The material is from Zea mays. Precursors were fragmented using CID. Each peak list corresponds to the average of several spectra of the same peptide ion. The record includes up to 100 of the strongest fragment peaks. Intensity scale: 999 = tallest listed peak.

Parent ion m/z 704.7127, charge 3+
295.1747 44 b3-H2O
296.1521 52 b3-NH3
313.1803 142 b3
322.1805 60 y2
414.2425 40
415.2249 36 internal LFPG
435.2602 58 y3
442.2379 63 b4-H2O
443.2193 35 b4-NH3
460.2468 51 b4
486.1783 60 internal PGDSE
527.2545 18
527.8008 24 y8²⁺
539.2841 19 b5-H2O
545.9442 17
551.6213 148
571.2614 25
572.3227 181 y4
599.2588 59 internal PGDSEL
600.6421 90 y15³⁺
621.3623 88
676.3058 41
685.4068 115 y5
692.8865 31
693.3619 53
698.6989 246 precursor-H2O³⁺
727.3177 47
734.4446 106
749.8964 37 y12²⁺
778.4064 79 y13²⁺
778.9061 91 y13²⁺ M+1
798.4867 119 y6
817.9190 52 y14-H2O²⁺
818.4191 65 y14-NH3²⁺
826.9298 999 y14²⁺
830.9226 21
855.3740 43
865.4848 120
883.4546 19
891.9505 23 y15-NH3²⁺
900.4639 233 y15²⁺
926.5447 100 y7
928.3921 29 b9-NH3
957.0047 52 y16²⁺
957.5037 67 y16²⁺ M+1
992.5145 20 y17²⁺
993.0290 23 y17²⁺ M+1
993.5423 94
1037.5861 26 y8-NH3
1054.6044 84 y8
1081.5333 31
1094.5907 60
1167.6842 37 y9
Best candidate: QALFPGDSELQQLLHIFR
Confidence in the match: 99%
Other possibilities: -
Modified residues: none
Chemical formula: C97H150N26O27
Calculated mass: 2111.1164 Da